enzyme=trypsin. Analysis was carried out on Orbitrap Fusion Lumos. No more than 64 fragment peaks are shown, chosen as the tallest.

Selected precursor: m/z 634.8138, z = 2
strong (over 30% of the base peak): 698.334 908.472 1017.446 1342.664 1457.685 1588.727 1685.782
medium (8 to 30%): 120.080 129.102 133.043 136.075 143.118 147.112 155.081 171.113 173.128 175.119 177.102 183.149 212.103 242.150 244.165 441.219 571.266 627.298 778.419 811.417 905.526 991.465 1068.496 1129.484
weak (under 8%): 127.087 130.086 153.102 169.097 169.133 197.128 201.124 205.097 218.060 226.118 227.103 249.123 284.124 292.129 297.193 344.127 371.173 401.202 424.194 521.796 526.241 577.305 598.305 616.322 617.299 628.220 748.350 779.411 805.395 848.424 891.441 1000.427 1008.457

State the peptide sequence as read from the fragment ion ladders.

The 2+ precursor at m/z 634.8138 corresponds to a neutral mass of 1267.613 Da.

Starting from water plus a proton (19.018), the y series reads from the C-terminus:
y1 175.119: +156.101 = R
y3 441.219: +266.100 = possibly E + H
y4 627.298: +186.079 = W
y5 698.334: +71.036 = A
y6 811.417: +113.083 = L/I
y7 908.472: +97.055 = P
y8 1068.496: +160.024 = C(+57.02)
Subtract the last y ion from the whole peptide (MH+): 200.12 = possibly L/I + S, or T + V

What the steps support is [200.12 Da]C[Carbamidomethyl]PLAW[266.100 Da]R; they leave the rest open. Any L could be I.

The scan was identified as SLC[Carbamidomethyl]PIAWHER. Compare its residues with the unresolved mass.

Gap 200.12 -> SL (200.116)
Gap 266.100 -> HE (266.102)
Peptide mass: 1267.613 Da (calculated).

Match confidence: 0.99
Assignments:
y1: 175.119
y3: 441.219
y4: 627.298
y5: 698.334
y6: 811.417
y7: 908.472
y8: 1068.496
b2: 201.124
y3-NH3: 424.194
y7-NH3: 891.441
y8-NH3²⁺: 526.241
a2: 173.128
int LC[Carbamidomethyl]P: 371.173
immonium C(cam): 133.043